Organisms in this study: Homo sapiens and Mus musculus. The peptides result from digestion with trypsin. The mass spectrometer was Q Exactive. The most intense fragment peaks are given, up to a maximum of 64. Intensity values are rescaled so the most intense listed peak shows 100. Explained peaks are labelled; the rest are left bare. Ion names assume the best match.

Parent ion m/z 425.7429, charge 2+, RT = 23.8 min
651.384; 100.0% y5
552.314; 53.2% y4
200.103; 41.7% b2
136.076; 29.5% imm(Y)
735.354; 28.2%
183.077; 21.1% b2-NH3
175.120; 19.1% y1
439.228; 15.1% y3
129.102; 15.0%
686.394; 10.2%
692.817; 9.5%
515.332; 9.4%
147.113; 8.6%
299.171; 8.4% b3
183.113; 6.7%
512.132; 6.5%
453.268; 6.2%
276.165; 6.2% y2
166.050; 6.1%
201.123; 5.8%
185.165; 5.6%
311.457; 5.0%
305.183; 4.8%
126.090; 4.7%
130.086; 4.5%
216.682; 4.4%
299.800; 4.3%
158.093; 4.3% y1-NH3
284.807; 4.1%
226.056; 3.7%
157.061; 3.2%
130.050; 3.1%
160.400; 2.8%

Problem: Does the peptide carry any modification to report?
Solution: No, none to report.

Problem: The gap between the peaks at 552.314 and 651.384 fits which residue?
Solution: The step is 99.070; valine (V) has residue mass 99.068 and matches it.

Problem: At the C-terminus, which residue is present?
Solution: Arginine, i.e. R.

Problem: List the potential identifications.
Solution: AQVIYTR - almost certain, 99%